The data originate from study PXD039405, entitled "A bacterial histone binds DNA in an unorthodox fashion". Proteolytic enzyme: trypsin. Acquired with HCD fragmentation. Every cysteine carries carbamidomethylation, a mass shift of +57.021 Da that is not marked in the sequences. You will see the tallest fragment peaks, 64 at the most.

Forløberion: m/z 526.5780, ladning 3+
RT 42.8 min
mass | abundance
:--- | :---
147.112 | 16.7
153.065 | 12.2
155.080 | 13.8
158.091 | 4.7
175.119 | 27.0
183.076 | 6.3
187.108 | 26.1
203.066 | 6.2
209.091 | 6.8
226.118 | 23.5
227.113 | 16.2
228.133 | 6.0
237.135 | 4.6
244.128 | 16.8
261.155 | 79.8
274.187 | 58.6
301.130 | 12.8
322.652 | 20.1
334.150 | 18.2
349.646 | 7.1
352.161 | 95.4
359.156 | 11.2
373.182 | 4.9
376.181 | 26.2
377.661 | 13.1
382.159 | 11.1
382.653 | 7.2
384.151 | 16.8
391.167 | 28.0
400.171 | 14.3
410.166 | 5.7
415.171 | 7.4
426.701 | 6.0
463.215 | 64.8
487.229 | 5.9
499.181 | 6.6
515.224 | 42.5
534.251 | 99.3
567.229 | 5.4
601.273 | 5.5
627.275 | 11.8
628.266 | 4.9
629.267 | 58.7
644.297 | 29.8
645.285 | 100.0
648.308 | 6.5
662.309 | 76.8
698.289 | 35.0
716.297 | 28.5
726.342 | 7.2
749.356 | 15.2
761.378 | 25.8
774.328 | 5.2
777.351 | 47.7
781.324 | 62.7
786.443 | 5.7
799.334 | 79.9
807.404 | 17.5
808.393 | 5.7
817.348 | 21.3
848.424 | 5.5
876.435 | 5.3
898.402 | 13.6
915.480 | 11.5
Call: DVHYNSTVQASDNK [0.99]
Modifications: none
Precursor mass error: +0.3 ppm
Matched intensity: 68%
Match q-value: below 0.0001
Species: Bdellovibrio bacteriovorus
Measured neutral mass: 1576.712 Da
Order not fixed by the main ion series: D1-H3
Annotated peaks:
  147.11 y1
  187.11 a2
  203.07 int SD
  228.13 int VQ
  237.14 int VH
  244.13 y2-NH3
  261.16 y2
  301.13 int HY
  322.65 y6-H2O^2
  334.15 b3-H2O
  349.65 b6-H2O^2
  352.16 b3
  359.16 y3-NH3
  376.18 y3
  400.17 b7-H2O^2
  415.17 int HYN
  463.22 y4
  487.23 a4
  515.22 b4
  534.25 y5
  601.27 a5
  629.27 b5
  644.30 y6-H2O
  645.29 y6-NH3
  662.31 y6
  698.29 b6-H2O
  716.30 b6
  761.38 y7
  799.33 b7-H2O
  817.35 b7
  898.40 b8-H2O